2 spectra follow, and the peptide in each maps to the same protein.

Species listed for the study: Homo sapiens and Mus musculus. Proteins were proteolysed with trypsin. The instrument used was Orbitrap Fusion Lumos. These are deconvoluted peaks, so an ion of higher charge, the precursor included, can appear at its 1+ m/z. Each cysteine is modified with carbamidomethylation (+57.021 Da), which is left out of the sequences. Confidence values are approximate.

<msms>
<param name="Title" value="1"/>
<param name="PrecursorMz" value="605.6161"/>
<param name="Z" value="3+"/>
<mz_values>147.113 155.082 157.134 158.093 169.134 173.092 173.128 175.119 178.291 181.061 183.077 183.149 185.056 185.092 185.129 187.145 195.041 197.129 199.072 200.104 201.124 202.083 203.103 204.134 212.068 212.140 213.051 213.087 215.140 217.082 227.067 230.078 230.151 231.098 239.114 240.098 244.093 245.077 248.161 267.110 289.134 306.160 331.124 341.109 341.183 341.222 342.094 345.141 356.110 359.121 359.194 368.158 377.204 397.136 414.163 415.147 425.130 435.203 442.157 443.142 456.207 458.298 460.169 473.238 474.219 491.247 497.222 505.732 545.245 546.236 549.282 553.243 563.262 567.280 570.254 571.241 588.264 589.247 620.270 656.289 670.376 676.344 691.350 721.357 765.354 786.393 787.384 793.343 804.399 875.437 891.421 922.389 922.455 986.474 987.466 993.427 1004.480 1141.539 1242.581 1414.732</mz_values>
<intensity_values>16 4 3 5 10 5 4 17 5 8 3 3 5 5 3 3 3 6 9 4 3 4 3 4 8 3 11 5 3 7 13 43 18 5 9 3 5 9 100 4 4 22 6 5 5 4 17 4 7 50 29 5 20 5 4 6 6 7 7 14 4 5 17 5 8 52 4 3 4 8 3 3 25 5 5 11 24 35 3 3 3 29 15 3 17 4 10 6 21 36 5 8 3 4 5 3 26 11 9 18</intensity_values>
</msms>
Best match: EDEAKTHEAQIQEMR
Reliability: confident, 99%
Peak annotations:
875.437,y7
676.344,y5
1004.480,y8
563.262,y4
306.160,y2
804.399,y6
175.119,y1
227.067,b2-H2O
1141.539,y9
787.384,y6-NH3
1242.581,y10
245.077,b2
922.389,b8-H2O
546.236,y4-NH3
356.110,b3-H2O
217.082,a2
435.203,y3
793.343,b7-H2O
158.093,y1-NH3
987.466,y8-NH3
570.254,b10^2
368.158,internal THE
497.222,b9-H2O^2
289.134,y2-NH3
545.245,y4-H2O
786.393,y6-H2O
986.474,y8-H2O
721.357,y12^2
656.289,b6-H2O
993.427,b9-H2O

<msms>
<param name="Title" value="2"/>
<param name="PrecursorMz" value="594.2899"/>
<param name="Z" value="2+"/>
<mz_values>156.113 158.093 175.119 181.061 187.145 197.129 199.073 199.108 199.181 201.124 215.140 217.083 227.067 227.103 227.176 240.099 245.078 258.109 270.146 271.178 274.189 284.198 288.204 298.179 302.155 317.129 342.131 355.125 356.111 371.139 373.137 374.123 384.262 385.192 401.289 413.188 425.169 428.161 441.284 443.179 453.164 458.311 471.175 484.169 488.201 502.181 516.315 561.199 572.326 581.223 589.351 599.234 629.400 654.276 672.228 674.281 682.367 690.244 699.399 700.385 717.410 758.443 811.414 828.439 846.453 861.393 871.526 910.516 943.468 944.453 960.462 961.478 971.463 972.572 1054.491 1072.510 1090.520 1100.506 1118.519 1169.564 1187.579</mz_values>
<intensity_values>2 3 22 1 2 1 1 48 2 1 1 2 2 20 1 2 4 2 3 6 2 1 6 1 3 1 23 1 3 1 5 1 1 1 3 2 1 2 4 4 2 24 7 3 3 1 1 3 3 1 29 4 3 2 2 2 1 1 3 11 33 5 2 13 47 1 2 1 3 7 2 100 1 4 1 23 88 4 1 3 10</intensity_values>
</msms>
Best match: PEDEQMGLLR
Reliability: confident, 99%
Peak annotations:
961.478,y8
1090.520,y9
199.108,a2
846.453,y7
717.410,y6
589.351,y5
458.311,y4
342.131,b3
1072.510,y9-H2O
175.119,y1
227.103,b2
828.439,y7-H2O
700.385,y6-NH3
1187.579,prec
471.175,b4
944.453,y8-NH3
271.178,y2-NH3
288.204,y2
373.137,internal DEQ
245.078,internal ED
599.234,b5
443.179,a4
441.284,y4-NH3
158.093,y1-NH3
401.289,y3
943.468,y8-H2O
302.155,internal MGL
572.326,y5-NH3
356.111,internal EDE-H2O
240.099,internal EQ-H2O
258.109,internal EQ
199.181,internal LL-CO
227.067,internal ED-H2O
453.164,b4-H2O
217.083,internal ED-CO
355.125,internal DEQ-H2O
384.262,y3-NH3
374.123,internal EDE
502.181,internal EDEQ
227.176,internal LL
284.198,internal GLL
317.129,internal QMG
581.223,b5-H2O

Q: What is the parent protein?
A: Myosin-9 (Myh9, Q8VDD5, Mus musculus).